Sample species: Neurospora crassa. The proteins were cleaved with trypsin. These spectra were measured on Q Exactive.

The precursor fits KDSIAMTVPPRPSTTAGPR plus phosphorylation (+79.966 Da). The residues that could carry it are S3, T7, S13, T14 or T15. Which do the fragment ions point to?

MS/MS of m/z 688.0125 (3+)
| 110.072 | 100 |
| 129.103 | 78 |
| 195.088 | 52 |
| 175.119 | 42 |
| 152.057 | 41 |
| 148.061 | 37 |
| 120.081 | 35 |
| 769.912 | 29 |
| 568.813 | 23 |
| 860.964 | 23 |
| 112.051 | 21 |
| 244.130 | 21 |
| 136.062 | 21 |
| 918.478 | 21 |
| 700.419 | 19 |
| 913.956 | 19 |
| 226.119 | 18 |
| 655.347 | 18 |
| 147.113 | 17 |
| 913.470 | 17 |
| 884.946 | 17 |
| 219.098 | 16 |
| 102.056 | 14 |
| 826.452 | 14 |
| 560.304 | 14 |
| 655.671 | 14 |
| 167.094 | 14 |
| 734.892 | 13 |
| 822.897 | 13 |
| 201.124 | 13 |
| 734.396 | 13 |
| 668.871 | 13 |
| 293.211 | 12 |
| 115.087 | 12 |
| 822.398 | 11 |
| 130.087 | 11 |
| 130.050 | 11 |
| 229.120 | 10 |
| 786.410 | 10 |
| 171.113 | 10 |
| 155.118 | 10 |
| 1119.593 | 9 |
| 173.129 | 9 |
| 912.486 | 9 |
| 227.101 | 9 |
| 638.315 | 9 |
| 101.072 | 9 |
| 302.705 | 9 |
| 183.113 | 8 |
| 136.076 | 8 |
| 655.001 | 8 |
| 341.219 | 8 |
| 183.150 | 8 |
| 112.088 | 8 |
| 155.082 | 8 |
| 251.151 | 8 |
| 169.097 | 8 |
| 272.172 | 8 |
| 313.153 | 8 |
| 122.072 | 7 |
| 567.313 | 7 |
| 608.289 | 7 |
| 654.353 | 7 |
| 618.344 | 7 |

The site is S3: KDS[Phospho]IAMTVPPRPSTTAGPR. The ions y14(2+) at 734.396, y15(2+) at 769.912 and y16(2+) at 826.452 fit S3 and not T7. The site that agrees with y11(2+) at 568.813, y15(2+) at 769.912 and y16(2+) at 826.452 is S3 and not S13. Judged by y11(2+) at 568.813, y15(2+) at 769.912 and y16(2+) at 826.452, the fit is to S3 and not to T14.

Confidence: 99%
Matched peaks: y1 at 175.119, y2 at 272.172, y8 at 786.410, y11(2+) at 568.813, y12(2+) at 618.344, y13(2+) at 668.871, y14(2+) at 734.396, y15(2+) at 769.912, y16(2+) at 826.452, b2 at 244.130, y11-NH3 at 1119.593, y11-NH3(2+) at 560.304, y17-H3PO4(2+) at 860.964, y18-H3PO4(2+) at 918.478, b2-H2O at 226.119, b2-NH3 at 227.101, b3-H3PO4 at 313.153, b15-H2O(2+) at 822.897, parent-H3PO4(3+) at 655.347, immonium R-NH3 at 112.088, y14(2+) M+1 at 734.892